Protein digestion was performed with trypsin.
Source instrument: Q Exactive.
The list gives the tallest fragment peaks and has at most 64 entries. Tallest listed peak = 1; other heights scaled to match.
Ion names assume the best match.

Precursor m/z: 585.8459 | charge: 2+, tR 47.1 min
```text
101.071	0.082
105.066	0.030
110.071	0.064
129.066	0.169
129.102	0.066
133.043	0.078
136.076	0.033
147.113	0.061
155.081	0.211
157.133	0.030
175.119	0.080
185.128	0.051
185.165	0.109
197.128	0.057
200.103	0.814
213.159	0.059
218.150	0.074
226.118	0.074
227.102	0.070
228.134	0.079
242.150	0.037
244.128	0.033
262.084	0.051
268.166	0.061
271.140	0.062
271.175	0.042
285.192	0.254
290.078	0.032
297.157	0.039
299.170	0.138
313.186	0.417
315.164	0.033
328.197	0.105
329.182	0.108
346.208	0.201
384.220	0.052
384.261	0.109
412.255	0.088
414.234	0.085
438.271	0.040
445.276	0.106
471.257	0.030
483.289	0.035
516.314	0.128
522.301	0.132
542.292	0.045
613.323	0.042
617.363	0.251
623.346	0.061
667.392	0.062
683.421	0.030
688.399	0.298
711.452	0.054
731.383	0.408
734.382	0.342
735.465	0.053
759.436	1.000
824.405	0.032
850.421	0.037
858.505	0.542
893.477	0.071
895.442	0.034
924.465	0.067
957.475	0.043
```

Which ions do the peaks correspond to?
mz,ion
147.113,y(1)
218.150,y(2)
346.208,y(3)
445.276,y(4)
516.314,y(5)
617.363,y(6)
688.399,y(7)
759.436,y(8)
858.505,y(9)
129.066,b(2)
200.103,b(3)
313.186,b(4)
412.255,b(5)
483.289,b(6)
129.102,y(1)-H2O
328.197,y(3)-H2O
329.182,y(3)-NH3
101.071,a(2)
285.192,a(4)
384.261,a(5)
157.133,AL-CO internal
185.128,AL internal
185.165,LV-CO internal
213.159,LV internal
226.118,AAT-H2O internal
228.134,VQ internal
242.150,VAA internal
244.128,AAT internal
299.170,AVQ internal
315.164,AATA internal

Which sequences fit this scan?
GAALVAATAVQAK [very strong]

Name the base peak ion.
mz=759.436; ion=y(8); description=the last 8 residues (AATAVQAK), charge 1+